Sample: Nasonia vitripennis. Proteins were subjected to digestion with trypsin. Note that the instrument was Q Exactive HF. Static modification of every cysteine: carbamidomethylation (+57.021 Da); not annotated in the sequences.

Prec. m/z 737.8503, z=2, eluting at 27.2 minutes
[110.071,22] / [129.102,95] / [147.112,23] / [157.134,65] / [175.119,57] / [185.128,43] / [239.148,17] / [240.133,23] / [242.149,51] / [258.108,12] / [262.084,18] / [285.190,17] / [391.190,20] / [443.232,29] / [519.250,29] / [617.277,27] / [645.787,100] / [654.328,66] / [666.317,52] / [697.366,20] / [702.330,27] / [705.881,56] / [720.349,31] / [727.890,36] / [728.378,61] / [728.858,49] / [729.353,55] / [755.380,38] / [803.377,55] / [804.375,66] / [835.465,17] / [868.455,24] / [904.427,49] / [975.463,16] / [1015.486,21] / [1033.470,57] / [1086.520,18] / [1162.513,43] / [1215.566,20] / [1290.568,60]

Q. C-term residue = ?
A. Arginine, i.e. R.

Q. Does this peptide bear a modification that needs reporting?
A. No reportable modification.

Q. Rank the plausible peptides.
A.
  ALGAEETHFQSER (0.99)

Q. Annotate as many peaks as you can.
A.
175.119 → y1
391.190 → y3
519.250 → y4
666.317 → y5
803.377 → y6
904.427 → y7
1033.470 → y8
1162.513 → y9
617.277 → y10^2+
1290.568 → y11
645.787 → y11^2+
702.330 → y12^2+
185.128 → b2
242.149 → b3
157.134 → a2
258.108 → int(GAE)
110.071 → Imm-H

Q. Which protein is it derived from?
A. Sorting nexin (100117499, A0A7M7G3E6), residues 488 to 500.

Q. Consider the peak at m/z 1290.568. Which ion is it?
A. The annotation at m/z 1290.568 is y11, which stands for the last 11 residues (GAEETHFQSER), charge 1+.